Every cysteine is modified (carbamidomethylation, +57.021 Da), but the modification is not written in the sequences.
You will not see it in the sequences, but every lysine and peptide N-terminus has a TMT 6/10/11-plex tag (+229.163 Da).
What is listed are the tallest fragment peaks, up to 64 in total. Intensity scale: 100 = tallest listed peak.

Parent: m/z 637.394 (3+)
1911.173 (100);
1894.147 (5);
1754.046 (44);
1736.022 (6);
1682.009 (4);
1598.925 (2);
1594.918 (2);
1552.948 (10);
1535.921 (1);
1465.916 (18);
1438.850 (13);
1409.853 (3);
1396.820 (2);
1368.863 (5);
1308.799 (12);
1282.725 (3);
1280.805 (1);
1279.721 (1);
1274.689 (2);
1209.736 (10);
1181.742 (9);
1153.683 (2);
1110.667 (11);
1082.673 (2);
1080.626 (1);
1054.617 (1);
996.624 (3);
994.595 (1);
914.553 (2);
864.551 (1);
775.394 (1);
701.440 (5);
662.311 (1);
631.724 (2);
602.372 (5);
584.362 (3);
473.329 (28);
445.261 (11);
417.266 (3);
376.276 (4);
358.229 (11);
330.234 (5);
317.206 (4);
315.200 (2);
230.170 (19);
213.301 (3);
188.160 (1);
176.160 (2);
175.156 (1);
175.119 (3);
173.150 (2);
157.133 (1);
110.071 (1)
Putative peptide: QSPPKNVVEPK, probability 99%
Mods: only the fixed ones; Formula: C78[13C]12H151N18[15N]3O23; Explained intensity: 46%; Cleavages seen: 9 of 10; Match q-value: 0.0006; Protein: Isoform 2 of NADH dehydrogenase [ubiquinone] flavoprotein 3, mitochondrial (NDUFV3, P56181-2); Location: 52-62; Organism: Homo sapiens; Order not shown by the fragments: P4-K5
Assigned peaks: 376.276 y(1) | 473.329 y(2) | 602.372 y(3) | 701.440 y(4) | 914.553 y(6) | 1368.863 y(8) | 1465.916 y(9) | 1552.948 y(10) | 358.229 b(1) | 445.261 b(2) | 996.624 b(5) | 1110.667 b(6) | 1209.736 b(7) | 1308.799 b(8) | 584.362 y(3)-H2O | 1535.921 y(10)-NH3 | 330.234 a(1) | 417.266 a(2) | 1082.673 a(6) | 1181.742 a(7) | 1280.805 a(8) | 631.724 precursor-NH3³⁺ | 864.551 internal-PPKNVV | 230.170 cleaved tag

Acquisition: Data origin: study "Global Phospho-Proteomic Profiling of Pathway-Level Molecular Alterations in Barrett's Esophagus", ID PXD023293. The sample originates from Homo sapiens. Sample details: material: esophageal biopsy; multiplexed: Barrett's esophagus, paired adjacent normal and non-Barrett's control biopsies. The peptides come from proteins digested with trypsin. Spectrometer: Q Exactive HF-X. The software merged each recognised isotope cluster into one peak at charge 1.